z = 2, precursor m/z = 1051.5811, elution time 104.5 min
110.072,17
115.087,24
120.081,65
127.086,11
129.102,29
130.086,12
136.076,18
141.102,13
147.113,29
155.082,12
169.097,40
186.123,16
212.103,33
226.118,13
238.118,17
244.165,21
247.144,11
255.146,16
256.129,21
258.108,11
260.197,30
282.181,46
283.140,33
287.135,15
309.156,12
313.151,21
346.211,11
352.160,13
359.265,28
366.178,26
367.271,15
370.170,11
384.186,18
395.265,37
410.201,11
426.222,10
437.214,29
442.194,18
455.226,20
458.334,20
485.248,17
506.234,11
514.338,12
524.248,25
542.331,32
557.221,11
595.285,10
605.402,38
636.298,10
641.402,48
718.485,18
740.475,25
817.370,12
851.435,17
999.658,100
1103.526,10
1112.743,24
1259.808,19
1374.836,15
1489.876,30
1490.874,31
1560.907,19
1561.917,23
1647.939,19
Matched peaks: 147.113 -> y1, 260.197 -> y2, 359.265 -> y3, 458.334 -> y4, 605.402 -> y5, 718.485 -> y6, 999.658 -> y9, 1112.743 -> y10, 1259.808 -> y11, 1374.836 -> y12, 1489.876 -> y13, 1560.907 -> y14, 1647.939 -> y15, 287.135 -> b4, 384.186 -> b5, 455.226 -> b6, 129.102 -> y1-18, 130.086 -> y1-17, 155.082 -> b2-18, 212.103 -> b3-18, 366.178 -> b5-18, 437.214 -> b6-18, 524.248 -> b7-18, 595.285 -> b8-18, 141.102 -> internal PA-28, 169.097 -> internal PA, 226.118 -> internal GPA, 238.118 -> internal PAS-18, 247.144 -> internal FV, 256.129 -> internal PAS, 282.181 -> internal LPA, 283.140 -> internal GGPA, 313.151 -> internal TGGP, 346.211 -> internal FVV, 395.265 -> internal LPAL, 442.194 -> internal PASAD, 542.331 -> internal PALIF, 557.221 -> internal PASADD, 641.402 -> internal PALIFV, 120.081 -> imm(F), 1490.874 -> y13 isotope, 1561.917 -> y14 isotope
Rank 1: ATGGPASADDFLPALIFVVLK - almost certain
Molecular formula: C99H156N22O28
Calculated mass: 2101.1459 Da
Precursor error: +0.8 ppm
Intensity explained: 77%
Bonds covered: 15 of 20
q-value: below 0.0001
Source protein: Rabaptin-5-associated exchange factor for Rab5 (Rabex-5, Q9W0H9)
Species: Drosophila melanogaster
Observed mass: 2101.148 Da
Stretches of unproven order: A1-G4, P13-L15

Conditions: The sample was taken from Drosophila melanogaster. Protease used: trypsin. Fragment spectra were generated by HCD and measured on Q Exactive.